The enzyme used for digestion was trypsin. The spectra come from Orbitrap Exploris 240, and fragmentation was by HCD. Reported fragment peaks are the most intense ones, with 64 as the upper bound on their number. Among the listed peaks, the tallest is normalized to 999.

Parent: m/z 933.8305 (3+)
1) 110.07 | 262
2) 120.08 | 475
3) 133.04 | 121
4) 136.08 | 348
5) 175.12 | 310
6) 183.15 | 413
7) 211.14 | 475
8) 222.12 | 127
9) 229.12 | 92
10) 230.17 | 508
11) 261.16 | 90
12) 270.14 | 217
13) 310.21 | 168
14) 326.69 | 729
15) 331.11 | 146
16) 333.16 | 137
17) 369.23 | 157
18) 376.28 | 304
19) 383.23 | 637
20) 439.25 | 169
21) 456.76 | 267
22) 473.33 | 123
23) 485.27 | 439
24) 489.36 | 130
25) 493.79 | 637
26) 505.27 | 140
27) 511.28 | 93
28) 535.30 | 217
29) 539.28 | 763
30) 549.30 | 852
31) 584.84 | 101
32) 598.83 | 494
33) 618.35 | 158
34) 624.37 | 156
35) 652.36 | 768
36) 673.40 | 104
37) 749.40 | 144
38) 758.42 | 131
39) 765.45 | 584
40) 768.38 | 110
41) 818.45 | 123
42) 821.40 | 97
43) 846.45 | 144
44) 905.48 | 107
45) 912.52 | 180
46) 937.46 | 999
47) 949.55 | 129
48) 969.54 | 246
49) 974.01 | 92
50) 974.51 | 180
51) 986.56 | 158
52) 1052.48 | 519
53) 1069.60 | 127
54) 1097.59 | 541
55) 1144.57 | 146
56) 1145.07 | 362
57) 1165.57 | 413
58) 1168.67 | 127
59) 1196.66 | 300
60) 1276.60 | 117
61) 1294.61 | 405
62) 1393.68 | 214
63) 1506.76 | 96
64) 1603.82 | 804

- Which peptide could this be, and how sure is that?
  [TMT6plex]-DGHLLFGQVPLVEIDGMMLTQTR (confidence 99%)

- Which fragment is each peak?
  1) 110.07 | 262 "imm(H)"
2) 120.08 | 475 "imm(F)"
3) 133.04 | 121 "unknown"
4) 136.08 | 348 "unknown"
5) 175.12 | 310 "y1"
6) 183.15 | 413 "int PL-28"
7) 211.14 | 475 "int PL"
8) 222.12 | 127 "unknown"
9) 229.12 | 92 "int VE"
10) 230.17 | 508 "whole tag"
11) 261.16 | 90 "int LF"
12) 270.14 | 217 "b3^2"
13) 310.21 | 168 "int VPL"
14) 326.69 | 729 "b4^2"
15) 331.11 | 146 "unknown"
16) 333.16 | 137 "int FGQ"
17) 369.23 | 157 "unknown"
18) 376.28 | 304 "unknown"
19) 383.23 | 637 "b5^2"
20) 439.25 | 169 "int PLVE"
21) 456.76 | 267 "b6^2"
22) 473.33 | 123 "unknown"
23) 485.27 | 439 "b7^2"
24) 489.36 | 130 "unknown"
25) 493.79 | 637 "unknown"
26) 505.27 | 140 "y4"
27) 511.28 | 93 "a3"
28) 535.30 | 217 "unknown"
29) 539.28 | 763 "b3"
30) 549.30 | 852 "b8^2"
31) 584.84 | 101 "unknown"
32) 598.83 | 494 "b9^2"
33) 618.35 | 158 "y5"
34) 624.37 | 156 "a4"
35) 652.36 | 768 "b4"
36) 673.40 | 104 "unknown"
37) 749.40 | 144 "y6"
38) 758.42 | 131 "unknown"
39) 765.45 | 584 "b5"
40) 768.38 | 110 "unknown"
41) 818.45 | 123 "unknown"
42) 821.40 | 97 "unknown"
43) 846.45 | 144 "unknown"
44) 905.48 | 107 "unknown"
45) 912.52 | 180 "b6"
46) 937.46 | 999 "y8"
47) 949.55 | 129 "unknown"
48) 969.54 | 246 "b7"
49) 974.01 | 92 "unknown"
50) 974.51 | 180 "unknown"
51) 986.56 | 158 "unknown"
52) 1052.48 | 519 "y9"
53) 1069.60 | 127 "a8"
54) 1097.59 | 541 "b8"
55) 1144.57 | 146 "unknown"
56) 1145.07 | 362 "unknown"
57) 1165.57 | 413 "y10"
58) 1168.67 | 127 "a9"
59) 1196.66 | 300 "b9"
60) 1276.60 | 117 "y11-18"
61) 1294.61 | 405 "y11"
62) 1393.68 | 214 "y12"
63) 1506.76 | 96 "y13"
64) 1603.82 | 804 "y14"